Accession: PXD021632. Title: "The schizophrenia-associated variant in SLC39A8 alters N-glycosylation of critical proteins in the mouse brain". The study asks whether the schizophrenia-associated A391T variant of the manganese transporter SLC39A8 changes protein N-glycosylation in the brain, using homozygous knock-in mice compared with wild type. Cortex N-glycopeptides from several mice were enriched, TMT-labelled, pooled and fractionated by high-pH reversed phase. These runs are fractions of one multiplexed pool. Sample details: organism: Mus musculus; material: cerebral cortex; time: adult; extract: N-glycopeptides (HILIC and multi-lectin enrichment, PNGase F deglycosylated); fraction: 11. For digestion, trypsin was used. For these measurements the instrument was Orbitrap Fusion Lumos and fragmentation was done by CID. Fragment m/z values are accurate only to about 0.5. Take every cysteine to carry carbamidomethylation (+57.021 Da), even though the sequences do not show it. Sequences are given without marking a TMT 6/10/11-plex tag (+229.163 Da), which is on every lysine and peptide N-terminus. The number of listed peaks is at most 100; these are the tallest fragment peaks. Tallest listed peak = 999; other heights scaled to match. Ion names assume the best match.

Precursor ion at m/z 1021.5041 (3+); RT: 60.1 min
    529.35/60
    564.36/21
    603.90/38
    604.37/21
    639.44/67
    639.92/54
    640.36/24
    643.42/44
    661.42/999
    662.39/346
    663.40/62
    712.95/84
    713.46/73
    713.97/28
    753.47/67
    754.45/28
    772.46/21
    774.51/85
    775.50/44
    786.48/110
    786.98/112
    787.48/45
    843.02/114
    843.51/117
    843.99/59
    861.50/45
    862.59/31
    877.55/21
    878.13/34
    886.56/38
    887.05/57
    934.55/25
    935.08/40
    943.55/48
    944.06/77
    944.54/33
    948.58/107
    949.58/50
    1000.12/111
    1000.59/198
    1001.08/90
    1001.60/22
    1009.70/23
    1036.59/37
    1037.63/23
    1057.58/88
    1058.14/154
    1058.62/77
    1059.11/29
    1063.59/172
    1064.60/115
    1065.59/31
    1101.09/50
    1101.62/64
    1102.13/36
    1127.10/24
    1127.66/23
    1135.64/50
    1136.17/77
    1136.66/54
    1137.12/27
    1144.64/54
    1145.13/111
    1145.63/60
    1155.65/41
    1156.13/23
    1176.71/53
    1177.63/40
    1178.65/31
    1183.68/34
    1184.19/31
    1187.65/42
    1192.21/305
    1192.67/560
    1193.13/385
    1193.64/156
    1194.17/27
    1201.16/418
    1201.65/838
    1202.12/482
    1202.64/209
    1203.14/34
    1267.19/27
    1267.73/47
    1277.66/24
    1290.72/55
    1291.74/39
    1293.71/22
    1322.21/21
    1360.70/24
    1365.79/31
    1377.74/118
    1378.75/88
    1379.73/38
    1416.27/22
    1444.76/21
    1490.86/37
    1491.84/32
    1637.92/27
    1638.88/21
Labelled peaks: [(529.35, "b3"), (564.36, "y6"), (643.42, "y7-H2O"), (661.42, "y7"), (662.39, "y7 M+1"), (712.95, "b12++"), (753.47, "b5"), (754.45, "b5 M+1"), (774.51, "y8"), (775.50, "y8 M+1"), (786.48, "b13++"), (843.02, "b14++"), (861.50, "y9"), (862.59, "y9 M+1"), (886.56, "b15++"), (944.06, "b16++"), (948.58, "y10"), (949.58, "y10 M+1"), (1000.59, "b17++"), (1036.59, "b8"), (1037.63, "b8 M+1"), (1058.14, "b18++"), (1063.59, "y11"), (1064.60, "y11 M+1"), (1101.62, "b19++"), (1145.13, "b20++"), (1155.65, "y23++"), (1176.71, "y12"), (1177.63, "y12 M+1"), (1192.67, "b21-H2O++"), (1201.65, "b21++"), (1267.73, "y25++"), (1277.66, "b11"), (1416.27, "b26++")]
ID: SPDSHPADGIAFFISN[Deamidated]IDSSIPSGSTGR, probability 75%; or SPDSHPADGIAFFISNIDSSIPSGSTGR with an M+1 precursor, probability 10%
Neutral mass: 3061.490 Da